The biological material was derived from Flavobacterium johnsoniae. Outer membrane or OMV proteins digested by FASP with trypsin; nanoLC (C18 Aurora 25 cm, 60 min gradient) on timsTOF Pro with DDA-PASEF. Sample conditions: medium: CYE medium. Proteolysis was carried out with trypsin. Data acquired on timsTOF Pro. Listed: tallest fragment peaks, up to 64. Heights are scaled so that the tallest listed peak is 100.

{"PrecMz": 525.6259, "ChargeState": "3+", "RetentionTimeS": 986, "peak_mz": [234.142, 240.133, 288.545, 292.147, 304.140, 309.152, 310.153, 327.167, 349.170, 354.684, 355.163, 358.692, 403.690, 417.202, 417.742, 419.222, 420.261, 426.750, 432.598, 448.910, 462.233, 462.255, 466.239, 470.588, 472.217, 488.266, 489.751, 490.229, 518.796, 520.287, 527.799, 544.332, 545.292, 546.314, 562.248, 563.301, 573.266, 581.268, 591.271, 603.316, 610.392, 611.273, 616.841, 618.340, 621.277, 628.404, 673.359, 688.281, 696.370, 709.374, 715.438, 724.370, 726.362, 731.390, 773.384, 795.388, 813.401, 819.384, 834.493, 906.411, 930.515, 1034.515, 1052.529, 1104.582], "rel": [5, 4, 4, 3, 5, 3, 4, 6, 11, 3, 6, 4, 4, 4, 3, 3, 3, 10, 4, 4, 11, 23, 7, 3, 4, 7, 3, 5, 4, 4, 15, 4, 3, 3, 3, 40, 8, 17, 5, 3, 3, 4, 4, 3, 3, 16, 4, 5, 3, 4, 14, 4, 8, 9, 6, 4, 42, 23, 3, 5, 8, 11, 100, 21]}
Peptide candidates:
* LTQKPIANKDSFGR | 90%
Formula: C69H115N21O21 | Precursor mass error: -1.1 ppm | Explained intensity: 12% | Bond coverage: 6 of 13 | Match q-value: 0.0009 | Neutral mass: 1573.856 Da | Residues whose order the peaks leave open: T2-Q3, P5-N8, S11-R14
Peak identities: y4+ at 466.239, y5+ at 581.268, y6+ at 709.374, y10+ at 1104.582, y11++ at 616.841, y13++ at 731.390, y7-NH3++ at 403.690, b10-H2O++ at 546.314